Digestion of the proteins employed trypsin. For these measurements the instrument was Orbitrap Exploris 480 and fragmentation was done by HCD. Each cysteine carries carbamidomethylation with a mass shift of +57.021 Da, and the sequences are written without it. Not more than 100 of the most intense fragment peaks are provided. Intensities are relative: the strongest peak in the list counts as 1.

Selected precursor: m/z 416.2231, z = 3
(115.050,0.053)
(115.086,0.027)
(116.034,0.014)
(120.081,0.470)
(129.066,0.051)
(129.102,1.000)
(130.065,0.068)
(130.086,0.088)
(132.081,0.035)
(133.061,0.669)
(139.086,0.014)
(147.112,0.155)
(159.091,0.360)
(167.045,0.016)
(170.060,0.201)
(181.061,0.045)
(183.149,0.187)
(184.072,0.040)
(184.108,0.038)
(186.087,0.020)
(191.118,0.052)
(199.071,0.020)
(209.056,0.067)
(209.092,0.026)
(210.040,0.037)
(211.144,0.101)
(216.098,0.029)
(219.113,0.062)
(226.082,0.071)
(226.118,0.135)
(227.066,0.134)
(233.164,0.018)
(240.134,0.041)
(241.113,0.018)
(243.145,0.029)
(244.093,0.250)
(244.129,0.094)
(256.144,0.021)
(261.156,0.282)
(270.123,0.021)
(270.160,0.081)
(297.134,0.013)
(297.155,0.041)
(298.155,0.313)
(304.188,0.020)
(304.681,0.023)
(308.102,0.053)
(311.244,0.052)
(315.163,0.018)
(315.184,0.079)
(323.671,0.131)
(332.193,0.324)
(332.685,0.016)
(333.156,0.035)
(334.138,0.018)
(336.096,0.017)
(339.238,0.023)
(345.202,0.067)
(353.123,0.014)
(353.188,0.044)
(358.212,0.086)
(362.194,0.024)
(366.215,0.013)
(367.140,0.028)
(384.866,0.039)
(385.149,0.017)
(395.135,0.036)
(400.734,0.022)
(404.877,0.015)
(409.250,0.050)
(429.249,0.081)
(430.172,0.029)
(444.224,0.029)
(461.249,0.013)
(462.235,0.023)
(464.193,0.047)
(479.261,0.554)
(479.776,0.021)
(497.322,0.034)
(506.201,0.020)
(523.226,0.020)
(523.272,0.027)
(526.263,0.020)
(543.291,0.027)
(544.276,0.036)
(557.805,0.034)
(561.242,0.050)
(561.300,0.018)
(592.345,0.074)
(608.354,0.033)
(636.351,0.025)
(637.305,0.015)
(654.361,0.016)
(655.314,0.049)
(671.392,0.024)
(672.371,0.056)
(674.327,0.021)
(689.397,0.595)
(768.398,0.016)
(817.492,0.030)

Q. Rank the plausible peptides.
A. DQWKPIFANK, 0.99

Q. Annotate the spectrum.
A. 147.112 -> y1, 261.156 -> y2, 332.193 -> y3, 479.261 -> y4, 240.134 -> y4 2+, 592.345 -> y5, 689.397 -> y6, 345.202 -> y6 2+, 817.492 -> y7, 409.250 -> y7 2+, 244.093 -> b2, 430.172 -> b3, 655.314 -> b5, 768.398 -> b6, 129.102 -> y1-H2O, 130.086 -> y1-NH3, 243.145 -> y2-H2O, 244.129 -> y2-NH3, 315.163 -> y3-NH3, 461.249 -> y4-H2O, 462.235 -> y4-NH3, 672.371 -> y6-NH3, 400.734 -> y7-NH3 2+, 557.805 -> y9-NH3 2+, 226.082 -> b2-H2O, 227.066 -> b2-NH3, 637.305 -> b5-H2O, 216.098 -> a2, 183.149 -> int(PI-CO), 186.087 -> int(AN), 191.118 -> int(FA-CO), 211.144 -> int(PI), 219.113 -> int(FA), 315.184 -> int(WK), 333.156 -> int(FAN), 339.238 -> int(KPI), 358.212 -> int(PIF), 429.249 -> int(PIFA), 543.291 -> int(PIFAN), 120.081 -> F immonium, 159.091 -> W immonium

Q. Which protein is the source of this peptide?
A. Cupin type-1 domain-containing protein (HID58_056480, A0ABQ8APP6, Brassica napus), residues 62 to 71 (shared; other genes: 4).